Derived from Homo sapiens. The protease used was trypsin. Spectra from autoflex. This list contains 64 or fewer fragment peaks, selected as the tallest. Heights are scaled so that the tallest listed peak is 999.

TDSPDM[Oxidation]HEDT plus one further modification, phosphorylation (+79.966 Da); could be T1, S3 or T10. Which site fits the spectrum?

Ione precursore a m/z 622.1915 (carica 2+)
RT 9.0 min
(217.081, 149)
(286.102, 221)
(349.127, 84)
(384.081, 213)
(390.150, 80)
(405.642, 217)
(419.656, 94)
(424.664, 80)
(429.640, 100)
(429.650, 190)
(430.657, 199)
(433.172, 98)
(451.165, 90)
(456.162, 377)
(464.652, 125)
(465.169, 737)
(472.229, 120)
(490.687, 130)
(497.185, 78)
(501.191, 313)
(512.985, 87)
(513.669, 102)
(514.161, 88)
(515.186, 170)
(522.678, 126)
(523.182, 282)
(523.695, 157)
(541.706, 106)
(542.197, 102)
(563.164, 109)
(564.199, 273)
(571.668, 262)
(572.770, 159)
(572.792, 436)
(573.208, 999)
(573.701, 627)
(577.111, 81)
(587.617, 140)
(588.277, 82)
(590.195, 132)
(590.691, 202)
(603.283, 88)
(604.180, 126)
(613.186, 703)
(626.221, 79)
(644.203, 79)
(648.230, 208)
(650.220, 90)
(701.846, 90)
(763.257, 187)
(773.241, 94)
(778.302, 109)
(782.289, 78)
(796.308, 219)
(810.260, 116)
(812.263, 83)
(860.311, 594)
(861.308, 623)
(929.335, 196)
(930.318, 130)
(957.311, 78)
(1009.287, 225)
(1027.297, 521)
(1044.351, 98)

The site is S3, and the peptide is written TDS[Phospho]PDM[Oxidation]HEDT. Take y8^2 at 514.161, y9^2 at 571.668 and y8 at 1027.297: this evidence fits S3 and not T1. It is S3, and not T10, that fits b3 at 384.081, y4 at 501.191 and y7 at 860.311.

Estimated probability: 99%
Identified fragments: 501.191 [y4]; 648.230 [y5 +M[Oxidation]]; 763.257 [y6 +D]; 860.311 [y7 +P]; 430.657 [y7^2]; 1027.297 [y8 +S[Phospho]]; 514.161 [y8^2]; 571.668 [y9^2 +D]; 217.081 [b2 +TD]; 384.081 [b3 +S[Phospho]]; 1009.287 [b8]; 796.308 [y7-64]; 929.335 [y8-98]; 465.169 [y8-98^2]; 1044.351 [y9-98]; 522.678 [y9-98^2]; 286.102 [b3-98]; 782.289 [b7-98]; 456.162 [b8-98^2]; 513.669 [b9-98^2]; 573.208 [prec-98^2]; 590.195 [prec-64^2]; 613.186 [prec-18^2]; 626.221 [int(PDM[Oxidation]HE)]; 861.308 [y7 13C]